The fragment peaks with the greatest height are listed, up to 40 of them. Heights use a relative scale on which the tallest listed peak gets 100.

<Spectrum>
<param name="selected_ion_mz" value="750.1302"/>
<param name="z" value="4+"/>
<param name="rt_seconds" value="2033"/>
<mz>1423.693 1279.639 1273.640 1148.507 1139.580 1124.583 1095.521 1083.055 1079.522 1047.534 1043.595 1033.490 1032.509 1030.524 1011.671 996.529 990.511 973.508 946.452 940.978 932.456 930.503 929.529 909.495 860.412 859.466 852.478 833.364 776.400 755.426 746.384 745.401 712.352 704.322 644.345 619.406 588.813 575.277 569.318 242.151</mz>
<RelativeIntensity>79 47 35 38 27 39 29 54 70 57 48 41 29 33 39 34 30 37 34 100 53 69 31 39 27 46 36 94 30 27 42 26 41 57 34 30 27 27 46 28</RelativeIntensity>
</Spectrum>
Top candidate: SIFGEDALANVSIEKPSDQSGPSVTGHVR
Conf.: strong
Modifications: none; Calculated mass: 2996.4839 Da; Error: +2.6 ppm; Share of listed intensity explained: 39%; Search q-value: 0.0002
Labelled peaks:
569.318  y(5)
712.352  y(14)++
755.426  y(7)
776.400  y(15)++
852.478  y(8)
909.495  y(9)
932.456  y(18)-NH3++
940.978  y(18)++
990.511  y(19)++
996.529  y(10)
1047.534  y(20)++
1083.055  y(21)++
1124.583  y(11)
1423.693  y(14)

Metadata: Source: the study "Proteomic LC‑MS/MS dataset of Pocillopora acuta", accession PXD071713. Sample: Pocillopora acuta. Conditions of this sample: material: whole larvae (pool of 10); time: stage 4 settler. enzyme=trypsin. Note that the data were acquired on Q Exactive HF with HCD fragmentation.